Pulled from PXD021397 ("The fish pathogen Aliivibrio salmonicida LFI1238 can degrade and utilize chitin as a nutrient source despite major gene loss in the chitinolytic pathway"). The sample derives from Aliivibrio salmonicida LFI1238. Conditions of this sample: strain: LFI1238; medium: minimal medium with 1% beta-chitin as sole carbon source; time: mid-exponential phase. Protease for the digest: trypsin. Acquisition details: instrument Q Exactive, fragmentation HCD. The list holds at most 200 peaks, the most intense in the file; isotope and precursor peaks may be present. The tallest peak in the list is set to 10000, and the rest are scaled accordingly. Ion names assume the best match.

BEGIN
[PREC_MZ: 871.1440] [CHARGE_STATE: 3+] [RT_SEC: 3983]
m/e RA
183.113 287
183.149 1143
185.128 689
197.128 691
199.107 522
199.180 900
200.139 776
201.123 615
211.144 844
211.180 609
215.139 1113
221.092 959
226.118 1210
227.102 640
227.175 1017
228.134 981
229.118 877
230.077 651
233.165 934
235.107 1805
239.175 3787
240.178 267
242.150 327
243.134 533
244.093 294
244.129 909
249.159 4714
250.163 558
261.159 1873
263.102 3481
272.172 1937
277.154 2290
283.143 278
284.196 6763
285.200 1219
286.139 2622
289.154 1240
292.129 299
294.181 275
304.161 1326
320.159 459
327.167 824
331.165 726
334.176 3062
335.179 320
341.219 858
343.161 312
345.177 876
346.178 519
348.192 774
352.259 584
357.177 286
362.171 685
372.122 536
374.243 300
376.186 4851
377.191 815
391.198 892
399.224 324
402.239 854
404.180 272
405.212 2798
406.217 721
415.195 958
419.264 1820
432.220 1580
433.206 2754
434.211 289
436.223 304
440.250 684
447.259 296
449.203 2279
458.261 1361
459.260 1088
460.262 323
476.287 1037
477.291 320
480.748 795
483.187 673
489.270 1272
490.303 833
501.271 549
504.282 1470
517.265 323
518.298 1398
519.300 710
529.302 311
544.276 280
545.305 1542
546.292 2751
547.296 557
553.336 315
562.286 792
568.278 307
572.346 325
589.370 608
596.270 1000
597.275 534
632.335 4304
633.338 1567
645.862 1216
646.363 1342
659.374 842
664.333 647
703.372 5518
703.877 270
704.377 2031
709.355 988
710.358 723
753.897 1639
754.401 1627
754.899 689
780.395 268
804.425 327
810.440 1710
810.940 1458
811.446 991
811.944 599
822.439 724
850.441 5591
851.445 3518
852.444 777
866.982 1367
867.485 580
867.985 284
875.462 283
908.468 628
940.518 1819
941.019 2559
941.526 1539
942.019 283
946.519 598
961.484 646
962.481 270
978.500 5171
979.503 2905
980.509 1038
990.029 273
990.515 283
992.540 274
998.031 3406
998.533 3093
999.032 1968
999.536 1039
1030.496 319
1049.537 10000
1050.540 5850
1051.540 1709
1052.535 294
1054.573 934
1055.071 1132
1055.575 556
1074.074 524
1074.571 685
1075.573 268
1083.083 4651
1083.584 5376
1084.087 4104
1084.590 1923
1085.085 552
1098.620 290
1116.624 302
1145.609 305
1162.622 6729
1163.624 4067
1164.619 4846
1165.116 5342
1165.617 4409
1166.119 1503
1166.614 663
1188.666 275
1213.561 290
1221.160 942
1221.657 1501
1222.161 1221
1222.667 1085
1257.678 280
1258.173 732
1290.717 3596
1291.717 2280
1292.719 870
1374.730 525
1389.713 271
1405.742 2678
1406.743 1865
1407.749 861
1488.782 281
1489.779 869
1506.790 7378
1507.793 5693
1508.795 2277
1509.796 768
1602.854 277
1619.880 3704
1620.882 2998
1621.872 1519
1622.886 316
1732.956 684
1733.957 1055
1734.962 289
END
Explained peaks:
m/z 183.113: SL-H2O internal
m/z 185.128: AL internal
m/z 197.128: IT-H2O internal
m/z 199.180: LI-CO internal
m/z 201.123: SL internal
m/z 215.139: IT internal
m/z 221.092: YG internal
m/z 227.175: LI internal
m/z 229.118: ID internal
m/z 233.165: FL-CO internal
m/z 235.107: DF-CO internal
m/z 242.150: LQ internal
m/z 244.129: DK internal
m/z 249.159: LY-CO internal
m/z 250.163: LY-CO internal M+1
m/z 261.159: FL internal
m/z 263.102: DF internal
m/z 277.154: LY internal
m/z 284.196: b3
m/z 285.200: b3 M+1
m/z 286.139: GID internal
m/z 304.161: y2
m/z 327.167: TDK-H2O internal
m/z 334.176: LYG internal
m/z 335.179: LYG internal M+1
m/z 345.177: TDK internal
m/z 348.192: ALY internal
m/z 374.243: FLI internal
m/z 376.186: IDF internal
m/z 377.191: IDF internal M+1
m/z 405.212: ALYG internal
m/z 406.217: ALYG internal M+1
m/z 415.195: y3-NH3
m/z 419.264: a4
m/z 432.220: y3
m/z 433.206: GIDF internal
m/z 434.211: GIDF internal M+1
m/z 447.259: b4
m/z 449.203: YGID internal
m/z 458.261: ITDK internal
m/z 476.287: a5
m/z 477.291: a5 M+1
m/z 480.748: y8-H2O²⁺
m/z 489.270: IDFL internal
m/z 504.282: b5
m/z 545.305: y4
m/z 632.335: y5
m/z 633.338: y5 M+1
m/z 645.862: y11²⁺
m/z 646.363: y11²⁺ M+1
m/z 703.372: y6
m/z 704.377: y6 M+1
m/z 753.897: y13²⁺
m/z 754.401: y13²⁺ M+1
m/z 754.899: y13²⁺ M+2
m/z 810.440: y14²⁺
m/z 810.940: y14²⁺ M+1
m/z 811.446: y14²⁺ M+2
m/z 811.944: y14²⁺ M+3
m/z 850.441: y7
m/z 851.445: y7 M+1
m/z 852.444: y7 M+2
m/z 866.982: y15²⁺
m/z 867.485: y15²⁺ M+1
m/z 867.985: y15²⁺ M+2
m/z 940.518: y16²⁺
m/z 941.019: y16²⁺ M+1
m/z 941.526: y16²⁺ M+2
m/z 946.519: b17-NH3²⁺
m/z 978.500: y8
m/z 979.503: y8 M+1
m/z 980.509: y8 M+2
m/z 992.540: b9
m/z 998.031: y17²⁺
m/z 998.533: y17²⁺ M+1
m/z 999.032: y17²⁺ M+2
m/z 999.536: y17²⁺ M+3
m/z 1049.537: y9
m/z 1050.540: y9 M+1
m/z 1051.540: y9 M+2
m/z 1052.535: y9 M+3
m/z 1054.573: y18²⁺
m/z 1055.071: y18²⁺ M+1
m/z 1055.575: y18²⁺ M+2
m/z 1074.074: y19-H2O²⁺
m/z 1074.571: y19-H2O²⁺ M+1
m/z 1083.083: y19²⁺
m/z 1083.584: y19²⁺ M+1
m/z 1084.087: y19²⁺ M+2
m/z 1084.590: y19²⁺ M+3
m/z 1162.622: y10
m/z 1163.624: y10 M+1
m/z 1164.619: y20²⁺
m/z 1165.116: y20²⁺ M+1
m/z 1165.617: y20²⁺ M+2
m/z 1166.119: y20²⁺ M+3
m/z 1188.666: b11-H2O
m/z 1221.160: y21²⁺
m/z 1221.657: y21²⁺ M+1
m/z 1222.161: y21²⁺ M+2
m/z 1222.667: y21²⁺ M+3
m/z 1290.717: y11
m/z 1291.717: y11 M+1
m/z 1292.719: y11 M+2
m/z 1405.742: y12
m/z 1406.743: y12 M+1
m/z 1407.749: y12 M+2
m/z 1488.782: y13-H2O
m/z 1506.790: y13
m/z 1507.793: y13 M+1
m/z 1508.795: y13 M+2
m/z 1509.796: y13 M+3
m/z 1602.854: y14-NH3
m/z 1619.880: y14
m/z 1620.882: y14 M+1
m/z 1621.872: y14 M+2
m/z 1622.886: y14 M+3
m/z 1732.956: y15
m/z 1733.957: y15 M+1
m/z 1734.962: y15 M+2
Candidate: VALYGIDFLITDKLAQFASLQER
Match confidence: near certain, 99%
PTMs: none
Chemical formula: C121H191N29O35
Monoisotopic mass: 2610.4057 Da
Error: +1.7 ppm
Cleavages seen: 20 of 22
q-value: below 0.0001
Protein match: Formate acetyltransferase (pflB, B6EH58)
Taxon: Aliivibrio salmonicida
Observed mass: 2610.410 Da
Order not fixed by the main ion series: V1-A2, E22-R23